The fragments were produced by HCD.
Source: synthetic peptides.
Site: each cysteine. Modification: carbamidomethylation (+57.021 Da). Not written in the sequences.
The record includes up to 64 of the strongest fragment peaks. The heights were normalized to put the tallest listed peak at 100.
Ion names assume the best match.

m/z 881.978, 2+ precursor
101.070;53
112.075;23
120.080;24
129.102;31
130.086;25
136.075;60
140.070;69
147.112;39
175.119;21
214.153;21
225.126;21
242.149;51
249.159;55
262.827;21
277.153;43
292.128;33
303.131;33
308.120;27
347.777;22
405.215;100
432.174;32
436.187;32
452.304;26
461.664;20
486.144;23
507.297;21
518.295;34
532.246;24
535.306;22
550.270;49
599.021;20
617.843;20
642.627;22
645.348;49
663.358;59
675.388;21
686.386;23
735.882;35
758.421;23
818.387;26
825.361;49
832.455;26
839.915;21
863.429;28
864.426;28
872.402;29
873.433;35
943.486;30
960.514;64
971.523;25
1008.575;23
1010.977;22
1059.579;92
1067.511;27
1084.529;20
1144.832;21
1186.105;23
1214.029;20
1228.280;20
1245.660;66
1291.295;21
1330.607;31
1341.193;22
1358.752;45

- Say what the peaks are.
  y1	147.11
y7	832.46
y8	960.51
y9	1059.58
y10	1245.66
y11	1358.75
b2	277.15
b3	405.22
b4	518.30
y1-H2O	129.10
y1-NH3	130.09
y6-NH3	686.39
y8-NH3	943.49
b12-H2O(2+)	735.88
a2	249.16
imm Q	101.07
imm Y	136.08

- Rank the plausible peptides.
  YLQLWVQEQKATQK
Certainty: very strong

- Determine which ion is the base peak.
  m/z 405.215 = b3; the first 3 residues (YLQ), charge 1+.

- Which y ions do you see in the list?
  y1, y7, y8, y9, y10 and y11.

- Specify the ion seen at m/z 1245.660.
  The ion at m/z 1245.660 is y10, corresponding to the last 10 residues (WVQEQKATQK), charge 1+.